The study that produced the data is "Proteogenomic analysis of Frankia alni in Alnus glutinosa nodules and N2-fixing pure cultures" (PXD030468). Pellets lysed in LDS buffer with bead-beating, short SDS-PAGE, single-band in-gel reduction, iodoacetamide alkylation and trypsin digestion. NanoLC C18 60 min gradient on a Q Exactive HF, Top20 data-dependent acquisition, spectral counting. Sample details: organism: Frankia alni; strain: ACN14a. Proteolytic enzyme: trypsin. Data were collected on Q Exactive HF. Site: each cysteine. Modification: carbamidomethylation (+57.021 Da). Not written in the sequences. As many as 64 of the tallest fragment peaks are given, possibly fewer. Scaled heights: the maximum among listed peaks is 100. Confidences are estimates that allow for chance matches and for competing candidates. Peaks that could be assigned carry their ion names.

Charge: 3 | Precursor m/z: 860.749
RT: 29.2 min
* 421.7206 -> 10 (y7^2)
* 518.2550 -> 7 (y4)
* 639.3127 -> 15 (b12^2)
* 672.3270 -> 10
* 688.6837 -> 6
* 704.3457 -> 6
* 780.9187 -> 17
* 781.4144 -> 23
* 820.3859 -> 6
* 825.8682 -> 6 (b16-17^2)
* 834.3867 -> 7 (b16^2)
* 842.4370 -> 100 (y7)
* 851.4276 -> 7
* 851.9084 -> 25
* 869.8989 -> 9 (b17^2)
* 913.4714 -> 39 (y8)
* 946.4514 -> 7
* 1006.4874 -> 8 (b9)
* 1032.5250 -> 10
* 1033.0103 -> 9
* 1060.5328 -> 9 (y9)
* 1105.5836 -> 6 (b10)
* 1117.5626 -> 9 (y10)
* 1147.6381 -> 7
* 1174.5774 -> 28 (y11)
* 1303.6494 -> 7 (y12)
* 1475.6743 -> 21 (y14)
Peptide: KKYGQDATNVGDEGGFAPNIQENK - 90%
Modified residues: none; Calculated monoisotopic mass: 2579.2252 Da; Observed mass: 2579.225 Da; Residues the ladder does not order: K1-N9, G11-D12, P18-I20, Q21-K24